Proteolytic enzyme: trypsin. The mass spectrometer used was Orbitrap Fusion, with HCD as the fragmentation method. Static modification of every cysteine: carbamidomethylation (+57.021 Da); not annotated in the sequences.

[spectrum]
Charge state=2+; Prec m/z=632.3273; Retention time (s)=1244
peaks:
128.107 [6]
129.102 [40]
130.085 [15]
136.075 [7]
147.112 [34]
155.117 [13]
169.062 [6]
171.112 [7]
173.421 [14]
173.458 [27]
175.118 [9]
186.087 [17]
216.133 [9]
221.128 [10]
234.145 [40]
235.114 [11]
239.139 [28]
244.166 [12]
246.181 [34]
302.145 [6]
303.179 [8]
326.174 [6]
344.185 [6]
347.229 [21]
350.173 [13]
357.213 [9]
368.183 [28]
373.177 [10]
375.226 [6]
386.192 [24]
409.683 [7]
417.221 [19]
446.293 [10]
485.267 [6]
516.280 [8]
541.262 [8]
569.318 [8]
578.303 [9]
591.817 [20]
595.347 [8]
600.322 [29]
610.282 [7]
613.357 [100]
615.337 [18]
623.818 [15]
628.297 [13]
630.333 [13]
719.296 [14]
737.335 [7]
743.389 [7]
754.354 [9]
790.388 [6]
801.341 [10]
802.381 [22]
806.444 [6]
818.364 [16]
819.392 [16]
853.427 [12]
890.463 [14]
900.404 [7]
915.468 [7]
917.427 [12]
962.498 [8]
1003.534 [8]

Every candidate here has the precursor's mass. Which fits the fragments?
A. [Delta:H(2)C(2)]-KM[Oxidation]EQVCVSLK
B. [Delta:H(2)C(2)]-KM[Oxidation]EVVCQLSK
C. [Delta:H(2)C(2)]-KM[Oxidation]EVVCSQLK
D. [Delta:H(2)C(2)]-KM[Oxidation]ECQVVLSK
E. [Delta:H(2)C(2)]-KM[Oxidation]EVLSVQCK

D. Number of matched b and y ions: 8 for A, 6 for B, 3 for C, 10 for D and 3 for E.

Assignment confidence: 0.90
Marked peaks: [(129.102, "y1-18"), (234.145, "y2"), (147.112, "y1"), (600.322, "prec-64^2+"), (347.229, "y3"), (818.364, "b6"), (623.818, "prec-17^2+"), (130.085, "y1-17"), (719.296, "b5"), (155.117, "b1"), (917.427, "b7"), (853.427, "b7-64"), (801.341, "b6-17"), (446.293, "y4"), (216.133, "y2-18"), (754.354, "b6-64"), (962.498, "y8"), (409.683, "b6^2+"), (900.404, "b7-17")]